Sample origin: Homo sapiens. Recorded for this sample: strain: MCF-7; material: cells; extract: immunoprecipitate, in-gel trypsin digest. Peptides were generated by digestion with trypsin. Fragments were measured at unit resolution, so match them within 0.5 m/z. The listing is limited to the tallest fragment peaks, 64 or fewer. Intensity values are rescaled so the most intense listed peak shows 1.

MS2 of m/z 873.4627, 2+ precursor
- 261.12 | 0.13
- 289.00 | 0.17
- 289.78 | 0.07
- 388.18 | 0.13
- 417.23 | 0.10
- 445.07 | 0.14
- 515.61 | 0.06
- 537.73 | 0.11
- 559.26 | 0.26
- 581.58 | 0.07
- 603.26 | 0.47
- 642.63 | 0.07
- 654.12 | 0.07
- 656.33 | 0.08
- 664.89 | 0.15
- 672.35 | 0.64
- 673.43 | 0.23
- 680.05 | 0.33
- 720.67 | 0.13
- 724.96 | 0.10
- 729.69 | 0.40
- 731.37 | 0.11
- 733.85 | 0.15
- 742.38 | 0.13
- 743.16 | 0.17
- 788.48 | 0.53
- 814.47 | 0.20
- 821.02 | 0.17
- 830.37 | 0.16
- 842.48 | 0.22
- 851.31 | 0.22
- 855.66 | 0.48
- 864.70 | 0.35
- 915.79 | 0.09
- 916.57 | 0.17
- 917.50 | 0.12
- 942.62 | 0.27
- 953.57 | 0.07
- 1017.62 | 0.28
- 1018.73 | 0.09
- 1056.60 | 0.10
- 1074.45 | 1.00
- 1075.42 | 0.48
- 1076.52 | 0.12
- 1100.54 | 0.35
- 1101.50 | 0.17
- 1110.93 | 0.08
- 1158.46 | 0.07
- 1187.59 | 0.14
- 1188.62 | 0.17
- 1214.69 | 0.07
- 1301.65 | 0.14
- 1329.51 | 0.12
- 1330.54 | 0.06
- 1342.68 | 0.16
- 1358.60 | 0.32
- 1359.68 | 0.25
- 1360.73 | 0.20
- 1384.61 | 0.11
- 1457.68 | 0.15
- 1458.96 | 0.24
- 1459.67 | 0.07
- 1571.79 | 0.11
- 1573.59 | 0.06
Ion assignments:
- 261.12: a(2)
- 289.00: b(2)
- 388.18: b(3)
- 417.23: y(3)
- 445.07: b(4)
- 537.73: y(11)²⁺
- 559.26: b(5)
- 603.26: y(5)
- 654.12: b(6)-H2O
- 656.33: b(14)-H2O²⁺
- 672.35: b(6)
- 673.43: b(6) M+1
- 680.05: y(14)²⁺
- 729.69: y(15)²⁺
- 731.37: y(6)
- 788.48: y(7)
- 830.37: b(8)
- 842.48: y(8)-NH3
- 864.70: prec-H2O²⁺
- 916.57: y(9)
- 917.50: y(9) M+1
- 1017.62: y(10)
- 1018.73: y(10) M+1
- 1056.60: y(11)-H2O
- 1074.45: y(11)
- 1075.42: y(11) M+1
- 1187.59: y(12)
- 1301.65: y(13)
- 1329.51: b(14)
- 1330.54: b(14) M+1
- 1358.60: y(14)
- 1359.68: y(14) M+1
- 1457.68: y(15)
- 1571.79: b(16)
Best candidate: (+26)-VYVGNLGTGAGKGELER
Confidence: probable
Competing matches: none
Calculated monoisotopic mass: 1744.9108 Da | Precursor mass error: +0.0 ppm | Explained intensity: 65% | Backbone bonds with an ion: 12 of 16 | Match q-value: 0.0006 | Protein match: Serine/arginine-rich splicing factor 7 (SRSF7, Q16629) | Stretches of unproven order: V1-Y2, G9-A10, G13-E14, L15-E16